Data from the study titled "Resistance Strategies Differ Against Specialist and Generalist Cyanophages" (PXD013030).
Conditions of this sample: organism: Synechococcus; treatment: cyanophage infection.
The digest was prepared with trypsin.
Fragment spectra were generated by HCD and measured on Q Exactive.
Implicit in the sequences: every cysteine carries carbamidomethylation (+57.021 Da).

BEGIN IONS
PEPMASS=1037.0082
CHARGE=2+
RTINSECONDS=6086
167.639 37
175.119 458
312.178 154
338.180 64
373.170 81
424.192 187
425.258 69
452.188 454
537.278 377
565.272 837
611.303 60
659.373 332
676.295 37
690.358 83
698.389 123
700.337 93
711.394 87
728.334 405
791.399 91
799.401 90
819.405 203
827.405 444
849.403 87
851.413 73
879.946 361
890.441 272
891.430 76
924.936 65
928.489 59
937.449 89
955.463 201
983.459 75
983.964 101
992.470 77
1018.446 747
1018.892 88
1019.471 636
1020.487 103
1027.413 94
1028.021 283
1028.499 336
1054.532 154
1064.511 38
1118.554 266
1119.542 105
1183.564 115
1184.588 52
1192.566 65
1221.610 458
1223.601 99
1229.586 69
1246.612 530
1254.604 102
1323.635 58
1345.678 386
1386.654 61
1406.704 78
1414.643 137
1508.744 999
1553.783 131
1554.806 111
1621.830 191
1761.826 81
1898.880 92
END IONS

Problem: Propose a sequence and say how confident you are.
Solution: AGADHIYVQVEACPHLHR, probability 99%

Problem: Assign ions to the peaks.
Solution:
- y1, 175.119
- y2, 312.178
- a5, 424.192
- y3, 425.258
- b5, 452.188
- a6, 537.278
- b6, 565.272
- y5, 659.373
- a7, 700.337
- b7, 728.334
- y6, 819.405
- b8, 827.405
- y14++, 879.946
- y7, 890.441
- y15++, 937.449
- b9, 955.463
- precursor-NH3++, 1028.499
- b10, 1054.532
- y9, 1118.554
- b11, 1183.564
- y10-NH3, 1229.586
- y10, 1246.612
- b12, 1254.604
- y11, 1345.678
- a13, 1386.654
- b13, 1414.643
- y12, 1508.744
- y13, 1621.830
- b16, 1761.826
- b17, 1898.880

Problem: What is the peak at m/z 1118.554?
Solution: m/z: 1118.554 | Ion: y9 | Description: the last 9 residues (VEACPHLHR), charge 1+

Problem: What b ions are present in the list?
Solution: b5, b6, b7, b8, b9, b10, b11, b12, b13, b16 and b17.